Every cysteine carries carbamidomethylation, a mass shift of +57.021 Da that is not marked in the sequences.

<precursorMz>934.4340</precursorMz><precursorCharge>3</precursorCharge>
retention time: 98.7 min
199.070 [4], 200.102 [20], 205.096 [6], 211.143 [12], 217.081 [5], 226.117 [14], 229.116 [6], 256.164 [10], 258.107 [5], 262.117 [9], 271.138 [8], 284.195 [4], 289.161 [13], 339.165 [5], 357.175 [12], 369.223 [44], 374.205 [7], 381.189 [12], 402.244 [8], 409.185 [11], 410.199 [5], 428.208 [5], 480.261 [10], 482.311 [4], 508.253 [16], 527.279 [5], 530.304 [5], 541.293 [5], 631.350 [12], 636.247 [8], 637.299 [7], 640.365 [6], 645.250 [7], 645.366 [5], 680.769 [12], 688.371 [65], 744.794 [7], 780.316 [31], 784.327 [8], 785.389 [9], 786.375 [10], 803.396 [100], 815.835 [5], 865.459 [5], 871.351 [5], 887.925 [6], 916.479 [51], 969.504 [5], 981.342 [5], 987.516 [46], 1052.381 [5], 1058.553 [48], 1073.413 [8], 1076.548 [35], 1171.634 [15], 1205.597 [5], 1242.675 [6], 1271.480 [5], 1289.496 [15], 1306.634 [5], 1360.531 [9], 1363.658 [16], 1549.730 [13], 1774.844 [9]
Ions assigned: y3 +GGR (289.161), y4 +L (402.244), y5 +Q (530.304), y6 +T (631.350), y7 +G (688.371), y8 +N[Deamidated] (803.396), y9 +L (916.479), y10 +A (987.516), y11 +A (1058.553), y12 +I (1171.634), y13 +A (1242.675), b2 +GF (205.096), b3 +G (262.117), b4 +F (409.185), b5 +V (508.253), b6 +E (637.299), b7 +M[Oxidation] (784.327), b10 +SSD (1073.413), b12 +SE (1289.496), b13 +A (1360.531), y8-18 (785.389), y8-17 (786.375), y10-18 (969.504), b12-18 (1271.480), a4 (381.189), a5 (480.261), internal-SE-18 (199.070), internal-AQ (200.102), internal-SE (217.081), internal-VE (229.116), internal-AAI (256.164), internal-AQA (271.138), internal-ALN[Deamidated]G (357.175)
Hits:
- GFGFVEM[Oxidation]SSDSEAQAAIAALN[Deamidated]GTQLGGR: 99%
Chemical formula: C118H185N33O44S | Monoisotopic mass: 2800.2974 Da | Precursor mass error: -6.1 ppm | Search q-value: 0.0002 | Protein's organism: Nitrospira moscoviensis | Order not fixed by the main ion series: G1-F2, S8-D10, S11-E12, Q14-A15, G26-R28

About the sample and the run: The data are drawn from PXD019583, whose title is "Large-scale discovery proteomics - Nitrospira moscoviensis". Species: Nitrospira moscoviensis. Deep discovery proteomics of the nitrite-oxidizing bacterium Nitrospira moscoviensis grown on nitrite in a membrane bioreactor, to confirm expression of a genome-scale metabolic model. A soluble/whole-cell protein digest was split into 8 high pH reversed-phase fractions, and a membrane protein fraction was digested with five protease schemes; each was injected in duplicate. Experimental condition: run type: fraction series; strain: M-1; genome: NZ_CP011801.1; material: cells; medium: NOB mineral salts medium with nitrite; setting: membrane bioreactor, steady state; extract: soluble protein fraction, high pH reversed-phase fractionated; fraction: high pH fraction 6. Proteolytic enzyme: trypsin. Which instrument? Q Exactive.